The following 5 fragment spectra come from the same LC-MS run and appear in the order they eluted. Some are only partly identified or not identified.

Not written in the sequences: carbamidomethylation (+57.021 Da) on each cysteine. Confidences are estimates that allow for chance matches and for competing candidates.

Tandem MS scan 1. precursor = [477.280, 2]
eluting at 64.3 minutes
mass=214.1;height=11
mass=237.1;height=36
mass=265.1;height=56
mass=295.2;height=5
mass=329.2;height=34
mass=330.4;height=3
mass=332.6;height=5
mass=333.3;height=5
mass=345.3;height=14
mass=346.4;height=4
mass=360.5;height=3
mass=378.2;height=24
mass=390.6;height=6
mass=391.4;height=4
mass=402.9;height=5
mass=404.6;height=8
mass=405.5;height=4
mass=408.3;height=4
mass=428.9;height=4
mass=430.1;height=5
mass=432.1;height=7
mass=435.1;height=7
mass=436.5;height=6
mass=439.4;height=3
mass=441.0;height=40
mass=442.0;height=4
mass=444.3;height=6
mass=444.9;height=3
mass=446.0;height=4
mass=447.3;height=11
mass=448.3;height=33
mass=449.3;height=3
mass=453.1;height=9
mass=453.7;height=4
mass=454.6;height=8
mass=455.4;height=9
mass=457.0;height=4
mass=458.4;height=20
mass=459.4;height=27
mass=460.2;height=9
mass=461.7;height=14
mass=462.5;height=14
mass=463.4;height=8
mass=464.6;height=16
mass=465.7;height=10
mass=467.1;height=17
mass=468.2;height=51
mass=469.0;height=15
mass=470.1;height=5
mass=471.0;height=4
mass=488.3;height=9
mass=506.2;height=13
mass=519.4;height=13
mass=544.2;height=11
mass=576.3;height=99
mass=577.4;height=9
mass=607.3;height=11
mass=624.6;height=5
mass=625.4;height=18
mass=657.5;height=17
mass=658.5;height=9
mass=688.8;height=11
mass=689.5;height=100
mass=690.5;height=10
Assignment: TYIGALPGR[Label:13C(6)]
Match confidence: 0.95
Not ruled out: -
Share of listed intensity explained: 49% | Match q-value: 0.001 | Protein's organism: Saccharomyces cerevisiae
Fragment annotation:
mass=214.1;height=11 = ?
mass=237.1;height=36 = a_2
mass=265.1;height=56 = b_2
mass=295.2;height=5 = ?
mass=329.2;height=34 = ?
mass=330.4;height=3 = ?
mass=332.6;height=5 = ?
mass=333.3;height=5 = ?
mass=345.3;height=14 = y_7++
mass=346.4;height=4 = ?
mass=360.5;height=3 = ?
mass=378.2;height=24 = b_3
mass=390.6;height=6 = ?
mass=391.4;height=4 = ?
mass=402.9;height=5 = ?
mass=404.6;height=8 = ?
mass=405.5;height=4 = ?
mass=408.3;height=4 = ?
mass=428.9;height=4 = ?
mass=430.1;height=5 = ?
mass=432.1;height=7 = ?
mass=435.1;height=7 = ?
mass=436.5;height=6 = ?
mass=439.4;height=3 = ?
mass=441.0;height=40 = ?
mass=442.0;height=4 = ?
mass=444.3;height=6 = ?
mass=444.9;height=3 = ?
mass=446.0;height=4 = ?
mass=447.3;height=11 = ?
mass=448.3;height=33 = y_4
mass=449.3;height=3 = y_4 isotope
mass=453.1;height=9 = ?
mass=453.7;height=4 = ?
mass=454.6;height=8 = ?
mass=455.4;height=9 = ?
mass=457.0;height=4 = ?
mass=458.4;height=20 = ?
mass=459.4;height=27 = ?
mass=460.2;height=9 = ?
mass=461.7;height=14 = ?
mass=462.5;height=14 = ?
mass=463.4;height=8 = ?
mass=464.6;height=16 = ?
mass=465.7;height=10 = ?
mass=467.1;height=17 = ?
mass=468.2;height=51 = precursor-H2O++
mass=469.0;height=15 = ?
mass=470.1;height=5 = ?
mass=471.0;height=4 = ?
mass=488.3;height=9 = ?
mass=506.2;height=13 = b_5
mass=519.4;height=13 = y_5
mass=544.2;height=11 = ?
mass=576.3;height=99 = y_6
mass=577.4;height=9 = y_6 isotope
mass=607.3;height=11 = ?
mass=624.6;height=5 = ?
mass=625.4;height=18 = ?
mass=657.5;height=17 = ?
mass=658.5;height=9 = ?
mass=688.8;height=11 = ?
mass=689.5;height=100 = y_7
mass=690.5;height=10 = y_7 isotope

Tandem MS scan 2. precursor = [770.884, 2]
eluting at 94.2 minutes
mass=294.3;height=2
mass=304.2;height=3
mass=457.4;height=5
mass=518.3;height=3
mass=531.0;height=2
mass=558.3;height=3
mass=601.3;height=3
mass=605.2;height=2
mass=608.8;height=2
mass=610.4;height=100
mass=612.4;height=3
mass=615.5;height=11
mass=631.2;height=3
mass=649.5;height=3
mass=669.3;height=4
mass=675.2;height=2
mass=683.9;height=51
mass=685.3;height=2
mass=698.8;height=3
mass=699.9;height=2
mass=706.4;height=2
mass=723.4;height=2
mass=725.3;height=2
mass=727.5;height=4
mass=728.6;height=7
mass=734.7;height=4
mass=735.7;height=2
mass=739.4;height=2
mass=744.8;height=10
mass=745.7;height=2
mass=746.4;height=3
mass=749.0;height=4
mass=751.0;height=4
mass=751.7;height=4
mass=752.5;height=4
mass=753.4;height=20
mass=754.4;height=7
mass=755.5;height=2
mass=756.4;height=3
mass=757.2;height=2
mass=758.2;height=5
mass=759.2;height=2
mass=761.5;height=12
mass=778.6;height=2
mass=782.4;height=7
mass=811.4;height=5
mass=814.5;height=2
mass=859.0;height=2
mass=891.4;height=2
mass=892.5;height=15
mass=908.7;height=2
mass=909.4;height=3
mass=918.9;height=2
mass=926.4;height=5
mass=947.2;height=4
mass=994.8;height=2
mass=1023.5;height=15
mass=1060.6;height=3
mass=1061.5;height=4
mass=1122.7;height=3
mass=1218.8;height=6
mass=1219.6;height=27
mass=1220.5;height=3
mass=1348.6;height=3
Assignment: SSFPVMNYGTYLR[Label:13C(6)]
Match confidence: 0.99
Not ruled out: -
Share of listed intensity explained: 60% | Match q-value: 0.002 | Protein's organism: Saccharomyces cerevisiae
Fragment annotation:
mass=294.3;height=2 = ?
mass=304.2;height=3 = b_3-H2O
mass=457.4;height=5 = y_3
mass=518.3;height=3 = b_5
mass=531.0;height=2 = ?
mass=558.3;height=3 = y_4
mass=601.3;height=3 = ?
mass=605.2;height=2 = ?
mass=608.8;height=2 = ?
mass=610.4;height=100 = y_10++
mass=612.4;height=3 = ?
mass=615.5;height=11 = y_5
mass=631.2;height=3 = b_6-H2O
mass=649.5;height=3 = b_6
mass=669.3;height=4 = ?
mass=675.2;height=2 = ?
mass=683.9;height=51 = y_11++
mass=685.3;height=2 = ?
mass=698.8;height=3 = ?
mass=699.9;height=2 = ?
mass=706.4;height=2 = ?
mass=723.4;height=2 = ?
mass=725.3;height=2 = ?
mass=727.5;height=4 = y_12++
mass=728.6;height=7 = ?
mass=734.7;height=4 = ?
mass=735.7;height=2 = ?
mass=739.4;height=2 = ?
mass=744.8;height=10 = ?
mass=745.7;height=2 = ?
mass=746.4;height=3 = b_7-NH3
mass=749.0;height=4 = ?
mass=751.0;height=4 = ?
mass=751.7;height=4 = ?
mass=752.5;height=4 = ?
mass=753.4;height=20 = ?
mass=754.4;height=7 = ?
mass=755.5;height=2 = ?
mass=756.4;height=3 = ?
mass=757.2;height=2 = ?
mass=758.2;height=5 = ?
mass=759.2;height=2 = ?
mass=761.5;height=12 = ?
mass=778.6;height=2 = ?
mass=782.4;height=7 = ?
mass=811.4;height=5 = ?
mass=814.5;height=2 = ?
mass=859.0;height=2 = ?
mass=891.4;height=2 = ?
mass=892.5;height=15 = y_7
mass=908.7;height=2 = ?
mass=909.4;height=3 = b_8-NH3
mass=918.9;height=2 = ?
mass=926.4;height=5 = b_8
mass=947.2;height=4 = ?
mass=994.8;height=2 = ?
mass=1023.5;height=15 = y_8
mass=1060.6;height=3 = ?
mass=1061.5;height=4 = ?
mass=1122.7;height=3 = y_9
mass=1218.8;height=6 = ?
mass=1219.6;height=27 = y_10
mass=1220.5;height=3 = y_10 isotope
mass=1348.6;height=3 = y_11-H2O

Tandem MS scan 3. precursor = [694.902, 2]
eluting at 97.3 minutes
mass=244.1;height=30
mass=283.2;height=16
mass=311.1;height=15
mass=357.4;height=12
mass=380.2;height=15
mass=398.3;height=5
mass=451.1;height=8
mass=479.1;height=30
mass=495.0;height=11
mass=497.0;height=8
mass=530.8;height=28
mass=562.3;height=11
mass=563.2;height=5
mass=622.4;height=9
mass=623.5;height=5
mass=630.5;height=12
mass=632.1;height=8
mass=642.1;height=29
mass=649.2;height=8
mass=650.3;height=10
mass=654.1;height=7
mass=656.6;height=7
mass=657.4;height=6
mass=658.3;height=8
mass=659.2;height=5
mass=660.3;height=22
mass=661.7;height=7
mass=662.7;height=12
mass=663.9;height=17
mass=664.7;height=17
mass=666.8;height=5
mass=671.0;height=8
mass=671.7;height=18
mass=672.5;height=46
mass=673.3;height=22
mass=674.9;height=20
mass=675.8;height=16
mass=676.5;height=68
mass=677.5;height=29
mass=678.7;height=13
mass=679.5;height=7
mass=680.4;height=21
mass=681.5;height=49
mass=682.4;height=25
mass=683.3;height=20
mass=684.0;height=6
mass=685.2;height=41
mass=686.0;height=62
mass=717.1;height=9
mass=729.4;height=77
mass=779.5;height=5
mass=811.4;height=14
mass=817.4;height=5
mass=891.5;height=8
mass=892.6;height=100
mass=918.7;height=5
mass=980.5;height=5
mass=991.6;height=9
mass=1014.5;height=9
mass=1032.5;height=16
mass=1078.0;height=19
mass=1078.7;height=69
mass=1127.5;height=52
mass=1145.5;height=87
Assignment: YFSVYGPVLIPK[Label:13C(6)]
Match confidence: 0.75
Not ruled out: -
Fragment annotation:
mass=244.1;height=30 = ?
mass=283.2;height=16 = a_2
mass=311.1;height=15 = b_2
mass=357.4;height=12 = ?
mass=380.2;height=15 = b_3-H2O
mass=398.3;height=5 = b_3
mass=451.1;height=8 = ?
mass=479.1;height=30 = ?
mass=495.0;height=11 = ?
mass=497.0;height=8 = ?
mass=530.8;height=28 = ?
mass=562.3;height=11 = ?
mass=563.2;height=5 = ?
mass=622.4;height=9 = ?
mass=623.5;height=5 = ?
mass=630.5;height=12 = ?
mass=632.1;height=8 = ?
mass=642.1;height=29 = ?
mass=649.2;height=8 = ?
mass=650.3;height=10 = ?
mass=654.1;height=7 = ?
mass=656.6;height=7 = ?
mass=657.4;height=6 = ?
mass=658.3;height=8 = ?
mass=659.2;height=5 = ?
mass=660.3;height=22 = b_5
mass=661.7;height=7 = ?
mass=662.7;height=12 = ?
mass=663.9;height=17 = ?
mass=664.7;height=17 = ?
mass=666.8;height=5 = ?
mass=671.0;height=8 = ?
mass=671.7;height=18 = ?
mass=672.5;height=46 = y_6
mass=673.3;height=22 = y_6 isotope
mass=674.9;height=20 = ?
mass=675.8;height=16 = ?
mass=676.5;height=68 = ?
mass=677.5;height=29 = ?
mass=678.7;height=13 = ?
mass=679.5;height=7 = ?
mass=680.4;height=21 = ?
mass=681.5;height=49 = ?
mass=682.4;height=25 = ?
mass=683.3;height=20 = ?
mass=684.0;height=6 = ?
mass=685.2;height=41 = ?
mass=686.0;height=62 = precursor-H2O++
mass=717.1;height=9 = ?
mass=729.4;height=77 = y_7
mass=779.5;height=5 = ?
mass=811.4;height=14 = ?
mass=817.4;height=5 = ?
mass=891.5;height=8 = ?
mass=892.6;height=100 = y_8
mass=918.7;height=5 = ?
mass=980.5;height=5 = ?
mass=991.6;height=9 = y_9
mass=1014.5;height=9 = ?
mass=1032.5;height=16 = ?
mass=1078.0;height=19 = ?
mass=1078.7;height=69 = y_10
mass=1127.5;height=52 = ?
mass=1145.5;height=87 = ?

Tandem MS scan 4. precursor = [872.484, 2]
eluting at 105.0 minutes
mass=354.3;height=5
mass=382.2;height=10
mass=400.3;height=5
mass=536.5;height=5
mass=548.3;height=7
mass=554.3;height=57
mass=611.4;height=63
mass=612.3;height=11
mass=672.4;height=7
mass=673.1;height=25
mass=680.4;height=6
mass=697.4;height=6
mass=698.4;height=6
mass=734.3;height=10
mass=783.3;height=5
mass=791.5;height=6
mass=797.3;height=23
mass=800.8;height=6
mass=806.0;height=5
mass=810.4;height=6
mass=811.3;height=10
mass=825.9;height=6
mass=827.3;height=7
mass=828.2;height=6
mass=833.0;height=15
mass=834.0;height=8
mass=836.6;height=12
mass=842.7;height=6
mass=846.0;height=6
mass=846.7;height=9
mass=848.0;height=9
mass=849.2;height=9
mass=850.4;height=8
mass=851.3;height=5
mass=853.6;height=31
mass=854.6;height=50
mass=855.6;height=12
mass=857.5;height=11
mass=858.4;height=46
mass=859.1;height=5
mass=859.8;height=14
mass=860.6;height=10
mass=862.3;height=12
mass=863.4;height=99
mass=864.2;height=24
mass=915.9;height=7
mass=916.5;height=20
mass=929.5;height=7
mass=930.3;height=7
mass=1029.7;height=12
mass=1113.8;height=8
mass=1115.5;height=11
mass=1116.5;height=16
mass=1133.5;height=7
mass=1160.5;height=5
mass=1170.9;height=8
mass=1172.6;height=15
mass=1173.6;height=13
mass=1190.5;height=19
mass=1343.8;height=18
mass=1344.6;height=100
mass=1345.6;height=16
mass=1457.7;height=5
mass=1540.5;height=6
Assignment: QGTIPSMILWGPPGVGK[Label:13C(6)]
Match confidence: 0.25
Not ruled out: -
Fragment annotation:
mass=354.3;height=5 = ?
mass=382.2;height=10 = b_4-H2O
mass=400.3;height=5 = b_4
mass=536.5;height=5 = ?
mass=548.3;height=7 = ?
mass=554.3;height=57 = ?
mass=611.4;height=63 = ?
mass=612.3;height=11 = ?
mass=672.4;height=7 = ?
mass=673.1;height=25 = y_13++
mass=680.4;height=6 = ?
mass=697.4;height=6 = b_7-H2O
mass=698.4;height=6 = b_7-NH3
mass=734.3;height=10 = ?
mass=783.3;height=5 = ?
mass=791.5;height=6 = ?
mass=797.3;height=23 = ?
mass=800.8;height=6 = ?
mass=806.0;height=5 = ?
mass=810.4;height=6 = b_8-H2O
mass=811.3;height=10 = b_8-NH3
mass=825.9;height=6 = ?
mass=827.3;height=7 = ?
mass=828.2;height=6 = ?
mass=833.0;height=15 = ?
mass=834.0;height=8 = ?
mass=836.6;height=12 = ?
mass=842.7;height=6 = ?
mass=846.0;height=6 = ?
mass=846.7;height=9 = ?
mass=848.0;height=9 = ?
mass=849.2;height=9 = ?
mass=850.4;height=8 = ?
mass=851.3;height=5 = ?
mass=853.6;height=31 = ?
mass=854.6;height=50 = ?
mass=855.6;height=12 = ?
mass=857.5;height=11 = ?
mass=858.4;height=46 = ?
mass=859.1;height=5 = ?
mass=859.8;height=14 = ?
mass=860.6;height=10 = ?
mass=862.3;height=12 = ?
mass=863.4;height=99 = precursor-H2O++
mass=864.2;height=24 = ?
mass=915.9;height=7 = ?
mass=916.5;height=20 = y_9
mass=929.5;height=7 = ?
mass=930.3;height=7 = ?
mass=1029.7;height=12 = y_10
mass=1113.8;height=8 = ?
mass=1115.5;height=11 = ?
mass=1116.5;height=16 = ?
mass=1133.5;height=7 = ?
mass=1160.5;height=5 = y_11
mass=1170.9;height=8 = ?
mass=1172.6;height=15 = ?
mass=1173.6;height=13 = ?
mass=1190.5;height=19 = ?
mass=1343.8;height=18 = ?
mass=1344.6;height=100 = y_13
mass=1345.6;height=16 = y_13 isotope
mass=1457.7;height=5 = y_14
mass=1540.5;height=6 = ?

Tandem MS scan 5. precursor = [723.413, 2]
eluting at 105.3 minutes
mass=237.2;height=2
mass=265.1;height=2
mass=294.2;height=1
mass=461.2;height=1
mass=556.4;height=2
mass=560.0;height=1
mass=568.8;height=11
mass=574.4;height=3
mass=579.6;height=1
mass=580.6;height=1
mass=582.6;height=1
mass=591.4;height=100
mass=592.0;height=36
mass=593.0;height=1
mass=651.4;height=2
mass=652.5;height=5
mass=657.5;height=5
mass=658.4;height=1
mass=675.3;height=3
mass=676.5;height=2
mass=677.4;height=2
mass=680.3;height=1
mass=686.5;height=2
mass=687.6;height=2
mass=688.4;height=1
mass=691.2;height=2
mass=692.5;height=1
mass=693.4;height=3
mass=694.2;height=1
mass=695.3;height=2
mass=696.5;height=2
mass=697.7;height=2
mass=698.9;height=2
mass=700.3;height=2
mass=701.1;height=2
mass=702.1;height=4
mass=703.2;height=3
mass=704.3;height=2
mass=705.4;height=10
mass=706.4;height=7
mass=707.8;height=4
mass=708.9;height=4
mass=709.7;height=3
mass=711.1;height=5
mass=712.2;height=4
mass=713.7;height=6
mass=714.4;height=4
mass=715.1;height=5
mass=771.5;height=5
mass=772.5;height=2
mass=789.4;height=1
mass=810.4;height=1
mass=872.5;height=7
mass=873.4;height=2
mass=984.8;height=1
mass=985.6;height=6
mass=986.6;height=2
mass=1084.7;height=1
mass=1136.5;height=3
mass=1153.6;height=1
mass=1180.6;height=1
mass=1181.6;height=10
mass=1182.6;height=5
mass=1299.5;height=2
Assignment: TYPVITNPFLFK[Label:13C(6)]
Match confidence: 0.99
Not ruled out: -
Share of listed intensity explained: 44% | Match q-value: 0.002 | Protein's organism: Saccharomyces cerevisiae
Fragment annotation:
mass=237.2;height=2 = a_2
mass=265.1;height=2 = ?
mass=294.2;height=1 = ?
mass=461.2;height=1 = ?
mass=556.4;height=2 = ?
mass=560.0;height=1 = ?
mass=568.8;height=11 = ?
mass=574.4;height=3 = b_5
mass=579.6;height=1 = ?
mass=580.6;height=1 = ?
mass=582.6;height=1 = ?
mass=591.4;height=100 = y_10++
mass=592.0;height=36 = ?
mass=593.0;height=1 = ?
mass=651.4;height=2 = ?
mass=652.5;height=5 = ?
mass=657.5;height=5 = ?
mass=658.4;height=1 = ?
mass=675.3;height=3 = b_6
mass=676.5;height=2 = ?
mass=677.4;height=2 = ?
mass=680.3;height=1 = ?
mass=686.5;height=2 = ?
mass=687.6;height=2 = ?
mass=688.4;height=1 = ?
mass=691.2;height=2 = ?
mass=692.5;height=1 = ?
mass=693.4;height=3 = ?
mass=694.2;height=1 = ?
mass=695.3;height=2 = ?
mass=696.5;height=2 = ?
mass=697.7;height=2 = ?
mass=698.9;height=2 = ?
mass=700.3;height=2 = ?
mass=701.1;height=2 = ?
mass=702.1;height=4 = ?
mass=703.2;height=3 = ?
mass=704.3;height=2 = ?
mass=705.4;height=10 = ?
mass=706.4;height=7 = ?
mass=707.8;height=4 = ?
mass=708.9;height=4 = ?
mass=709.7;height=3 = ?
mass=711.1;height=5 = ?
mass=712.2;height=4 = ?
mass=713.7;height=6 = ?
mass=714.4;height=4 = precursor-H2O++
mass=715.1;height=5 = ?
mass=771.5;height=5 = ?
mass=772.5;height=2 = ?
mass=789.4;height=1 = ?
mass=810.4;height=1 = ?
mass=872.5;height=7 = y_7
mass=873.4;height=2 = y_7 isotope
mass=984.8;height=1 = ?
mass=985.6;height=6 = y_8
mass=986.6;height=2 = y_8 isotope
mass=1084.7;height=1 = ?
mass=1136.5;height=3 = ?
mass=1153.6;height=1 = ?
mass=1180.6;height=1 = ?
mass=1181.6;height=10 = y_10
mass=1182.6;height=5 = y_10 isotope
mass=1299.5;height=2 = ?

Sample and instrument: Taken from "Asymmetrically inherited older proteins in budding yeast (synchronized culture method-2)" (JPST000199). The sample derives from Saccharomyces cerevisiae. The study seeks yeast proteins whose older copies are preferentially retained by mother cells at division, which may contribute to replicative aging. Virgin G1 cells were grown through one synchronized cycle while newly synthesized proteins were labelled with stable-isotope amino acids; mother and daughter cells were then separated and their proteomes analysed in three datasets, each fractionated. Protease: trypsin. The peptides were measured on LTQ Orbitrap. Fragments were measured at unit resolution, so match them within 0.5 m/z.